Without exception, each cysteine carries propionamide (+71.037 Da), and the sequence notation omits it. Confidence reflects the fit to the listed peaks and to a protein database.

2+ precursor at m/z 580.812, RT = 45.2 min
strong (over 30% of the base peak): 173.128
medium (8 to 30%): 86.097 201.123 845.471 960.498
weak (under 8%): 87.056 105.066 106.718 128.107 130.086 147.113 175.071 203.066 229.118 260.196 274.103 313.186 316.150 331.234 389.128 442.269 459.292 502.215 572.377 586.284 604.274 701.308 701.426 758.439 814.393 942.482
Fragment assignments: imm L/I at 86.10, y(1)-NH3 at 130.09, y(1) at 147.11, a(2) at 173.13, internal-DS-CO at 175.07, b(2) at 201.12, internal-DS at 203.07, internal-ID at 229.12, y(2) at 260.20, internal-SGE at 274.10, internal-LQA at 313.19, b(3) at 316.15, y(3) at 331.23, internal-DSGE at 389.13, y(4)-NH3 at 442.27, y(4) at 459.29, y(5) at 572.38, y(7) at 758.44, y(8) at 845.47, y(9)-H2O at 942.48, y(9) at 960.50
Proposed sequence: SIDSGELQALK
Assignment confidence: confident
PTMs: none
Molecular formula: C49H85N13O19
Calculated mass: 1159.6085 Da
Explained intensity: 93%
Backbone bonds with an ion: 8 of 10
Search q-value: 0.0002
Species: Bos taurus
Termini: one end was not made by the enzyme
Residues whose order the peaks leave open: S1-I2, G5-E6

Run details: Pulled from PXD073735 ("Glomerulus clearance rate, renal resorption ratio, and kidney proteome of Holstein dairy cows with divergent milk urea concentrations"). Species sampled: Bos taurus. The sample: strain: German Holstein; material: kidney cortex and medulla; medium: total mixed ration, 15% crude protein. The enzyme used for digestion was trypsin. Acquisition instrument: Q Exactive HF.